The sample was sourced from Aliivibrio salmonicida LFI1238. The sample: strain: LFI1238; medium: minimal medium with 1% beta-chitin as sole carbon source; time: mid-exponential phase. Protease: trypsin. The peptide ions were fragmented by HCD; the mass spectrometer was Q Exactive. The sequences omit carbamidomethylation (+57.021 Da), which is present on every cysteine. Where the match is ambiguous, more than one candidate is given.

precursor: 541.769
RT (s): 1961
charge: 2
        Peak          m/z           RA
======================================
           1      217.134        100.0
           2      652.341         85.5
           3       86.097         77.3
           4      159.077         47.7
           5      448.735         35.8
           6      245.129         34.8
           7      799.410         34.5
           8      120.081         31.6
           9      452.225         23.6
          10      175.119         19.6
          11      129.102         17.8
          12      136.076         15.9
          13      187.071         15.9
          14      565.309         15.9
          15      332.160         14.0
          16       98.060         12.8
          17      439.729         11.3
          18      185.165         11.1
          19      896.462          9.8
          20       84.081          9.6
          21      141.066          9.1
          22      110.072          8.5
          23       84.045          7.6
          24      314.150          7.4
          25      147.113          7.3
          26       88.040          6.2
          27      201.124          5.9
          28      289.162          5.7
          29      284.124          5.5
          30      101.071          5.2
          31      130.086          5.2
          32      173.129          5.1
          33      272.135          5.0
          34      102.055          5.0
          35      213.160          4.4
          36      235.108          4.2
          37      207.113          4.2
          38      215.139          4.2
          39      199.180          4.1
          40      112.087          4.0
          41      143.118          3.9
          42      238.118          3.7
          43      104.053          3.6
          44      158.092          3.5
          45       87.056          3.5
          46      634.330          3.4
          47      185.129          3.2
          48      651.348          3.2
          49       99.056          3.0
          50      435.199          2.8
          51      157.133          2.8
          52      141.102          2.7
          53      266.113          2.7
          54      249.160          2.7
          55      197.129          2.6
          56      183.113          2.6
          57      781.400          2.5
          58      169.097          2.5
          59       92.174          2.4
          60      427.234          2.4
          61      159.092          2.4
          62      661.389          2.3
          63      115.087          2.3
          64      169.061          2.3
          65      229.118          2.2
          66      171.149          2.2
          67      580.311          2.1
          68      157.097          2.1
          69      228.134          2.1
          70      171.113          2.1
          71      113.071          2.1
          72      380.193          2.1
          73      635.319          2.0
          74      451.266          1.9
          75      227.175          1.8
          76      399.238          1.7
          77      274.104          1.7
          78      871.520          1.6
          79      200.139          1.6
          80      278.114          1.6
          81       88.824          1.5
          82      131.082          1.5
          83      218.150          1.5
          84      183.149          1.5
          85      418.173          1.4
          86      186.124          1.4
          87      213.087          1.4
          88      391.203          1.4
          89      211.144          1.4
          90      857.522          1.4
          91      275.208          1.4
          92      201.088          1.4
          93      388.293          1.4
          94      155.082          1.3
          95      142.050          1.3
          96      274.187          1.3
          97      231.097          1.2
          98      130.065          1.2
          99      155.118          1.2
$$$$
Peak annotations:
175.119,y1
289.162,y2
452.225,y3
565.309,y4
652.341,y5
799.410,y6
896.462,y7
448.735,y7^2
187.071,b2
284.124,b3
158.092,y1-NH3
272.135,y2-NH3
435.199,y3-NH3
634.330,y5-H2O
635.319,y5-NH3
781.400,y6-H2O
391.203,y6-H2O^2
439.729,y7-H2O^2
169.061,b2-H2O
266.113,b3-H2O
88.040,a1
159.077,a2
141.102,AP-CO internal
169.097,AP internal
173.129,SL-CO internal
183.113,SL-H2O internal
201.124,SL internal
207.113,FS-CO internal
217.134,PF-CO internal
235.108,FS internal
245.129,PF internal
278.114,YN internal
314.150,PFS-H2O internal
332.160,PFS internal
86.097,imm L/I
87.056,imm N
112.087,imm R-NH3
120.081,imm F
136.076,imm Y
Proposed peptide: DAPFSLYNR
Est. probability: 0.99
Theoretical neutral mass: 1081.5193 Da
Share of listed intensity explained: 76%
From protein: Glucose-1-phosphate adenylyltransferase (glgC, B6EQL6)
Protein's organism: Aliivibrio salmonicida
Measured neutral mass: 1081.523 Da